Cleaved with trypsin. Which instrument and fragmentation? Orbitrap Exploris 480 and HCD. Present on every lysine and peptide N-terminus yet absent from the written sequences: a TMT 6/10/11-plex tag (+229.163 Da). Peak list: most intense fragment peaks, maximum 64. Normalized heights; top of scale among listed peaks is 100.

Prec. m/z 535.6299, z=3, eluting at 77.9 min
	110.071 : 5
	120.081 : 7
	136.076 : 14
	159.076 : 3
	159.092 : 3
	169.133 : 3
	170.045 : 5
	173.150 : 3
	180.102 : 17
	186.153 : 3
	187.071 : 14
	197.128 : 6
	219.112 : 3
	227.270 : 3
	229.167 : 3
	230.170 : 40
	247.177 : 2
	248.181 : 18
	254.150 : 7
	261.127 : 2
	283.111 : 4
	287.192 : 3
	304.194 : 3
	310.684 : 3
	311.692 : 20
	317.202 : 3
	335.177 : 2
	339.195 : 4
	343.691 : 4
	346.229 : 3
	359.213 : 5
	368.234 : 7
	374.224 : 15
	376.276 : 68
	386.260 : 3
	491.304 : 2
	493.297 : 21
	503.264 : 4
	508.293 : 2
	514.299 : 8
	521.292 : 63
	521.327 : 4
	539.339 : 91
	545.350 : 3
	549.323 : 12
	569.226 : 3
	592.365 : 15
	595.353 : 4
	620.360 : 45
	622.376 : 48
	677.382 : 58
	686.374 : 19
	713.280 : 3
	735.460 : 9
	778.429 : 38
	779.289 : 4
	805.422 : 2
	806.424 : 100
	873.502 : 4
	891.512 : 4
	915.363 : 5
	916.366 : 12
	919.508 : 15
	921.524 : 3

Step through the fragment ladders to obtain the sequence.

The precursor at m/z 535.6299 with charge 3+ has a neutral mass of 1603.868 Da.

Start at 19.018 (water plus a proton) and follow the y series from the C-terminus:
y1 376.276: +357.258 = K(+229.16)
y2 539.339: +163.063 = Y
y3 686.374: +147.035 = M(+15.99)
Last y ion to MH+: 918.50 = a gap of unknown composition

b series, read from the N-terminus, starting from a proton (1.007):
b1 287.192: +286.185 = G with the terminal +229.16
b2 374.224: +87.032 = S
b3 521.292: +147.068 = F
b4 620.360: +99.068 = V
b5 677.382: +57.022 = G
b6 806.424: +129.042 = E
b7 919.508: +113.084 = L/I
What remains between the final b ion and the whole peptide (MH+, less water)? 667.36 = a gap of unknown composition

Peptide match GSFVGELM[+15.9949]YK; calc. mass 1603.869 Da. The mass differences alone cannot distinguish L from I.

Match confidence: very strong
Fragment ions:
- 376.276: y1+ +K
- 539.339: y2+ +Y
- 686.374: y3+ +M[+15.9949]
- 343.691: y3++
- 287.192: b1+ +G
- 374.224: b2+ +S
- 521.292: b3+ +F
- 620.360: b4+ +V
- 677.382: b5+ +G
- 806.424: b6+ +E
- 919.508: b7+ +L
- 521.327: y2-H2O+
- 622.376: y3-CH4SO+
- 311.692: y3-CH4SO++
- 335.177: y3-NH3++
- 735.460: y4-CH4SO+
- 921.524: y6-CH4SO+
- 346.229: a2+
- 493.297: a3+
- 592.365: a4+
- 778.429: a6+
- 891.512: a7+
- 514.299: prec-CH4SO+++
- 159.076: internal GE-CO
- 187.071: internal GE
- 261.127: internal LM[+15.9949]
- 120.081: Imm-F
- 136.076: Imm-Y
- 230.170: tag ion